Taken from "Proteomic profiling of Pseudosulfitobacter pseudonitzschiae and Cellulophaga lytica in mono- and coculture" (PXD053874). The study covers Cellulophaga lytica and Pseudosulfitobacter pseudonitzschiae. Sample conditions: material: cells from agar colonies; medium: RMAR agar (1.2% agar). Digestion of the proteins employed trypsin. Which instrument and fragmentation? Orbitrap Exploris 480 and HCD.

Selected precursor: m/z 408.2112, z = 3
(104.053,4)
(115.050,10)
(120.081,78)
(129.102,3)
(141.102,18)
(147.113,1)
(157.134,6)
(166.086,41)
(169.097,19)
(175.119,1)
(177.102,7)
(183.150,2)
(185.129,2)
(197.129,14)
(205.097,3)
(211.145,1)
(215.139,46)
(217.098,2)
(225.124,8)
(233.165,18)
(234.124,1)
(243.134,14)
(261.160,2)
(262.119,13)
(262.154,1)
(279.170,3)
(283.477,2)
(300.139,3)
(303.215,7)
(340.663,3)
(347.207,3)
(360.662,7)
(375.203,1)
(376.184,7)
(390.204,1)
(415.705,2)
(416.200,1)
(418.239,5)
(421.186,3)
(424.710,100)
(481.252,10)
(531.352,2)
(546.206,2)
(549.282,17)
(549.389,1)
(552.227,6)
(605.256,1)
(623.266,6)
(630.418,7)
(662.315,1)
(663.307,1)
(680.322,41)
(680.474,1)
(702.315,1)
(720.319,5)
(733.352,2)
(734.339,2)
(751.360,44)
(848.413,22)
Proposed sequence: GGFIPAMMDRK
Posterior probability: 0.90
Molecular formula: C53H87N15O14S2
Calculated mass: 1221.5998 Da
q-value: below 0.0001
Protein match: Fumarate reductase/succinate dehydrogenase flavoprotein domain protein (Celly_2588, F0RIR1)
Position in protein: 332-342
Order taken from the database: none
Fragment matches:
(104.053,4) imm. M
(115.050,10) b2
(120.081,78) imm. F
(129.102,3) y1-H2O
(141.102,18) internal-PA-CO
(147.113,1) y1
(157.134,6) ?
(166.086,41) ?
(169.097,19) internal-PA
(175.119,1) ?
(177.102,7) internal-GF-CO
(183.150,2) internal-IP-CO
(185.129,2) ?
(197.129,14) ?
(205.097,3) internal-GF
(211.145,1) internal-IP
(215.139,46) ?
(217.098,2) ?
(225.124,8) ?
(233.165,18) internal-FI-CO
(234.124,1) a3
(243.134,14) ?
(261.160,2) internal-FI
(262.119,13) b3
(262.154,1) ?
(279.170,3) ?
(283.477,2) ?
(300.139,3) internal-PAM
(303.215,7) y2
(340.663,3) y5 2+
(347.207,3) a4
(360.662,7) ?
(375.203,1) b4
(376.184,7) y6 2+
(390.204,1) ?
(415.705,2) y7-H2O 2+
(416.200,1) y7-NH3 2+
(418.239,5) y3
(421.186,3) ?
(424.710,100) y7 2+
(481.252,10) y8 2+
(531.352,2) ?
(546.206,2) internal-PAMMD
(549.282,17) y4
(549.389,1) ?
(552.227,6) ?
(605.256,1) ?
(623.266,6) ?
(630.418,7) ?
(662.315,1) y5-H2O
(663.307,1) ?
(680.322,41) y5
(680.474,1) ?
(702.315,1) ?
(720.319,5) ?
(733.352,2) y6-H2O
(734.339,2) y6-NH3
(751.360,44) y6
(848.413,22) y7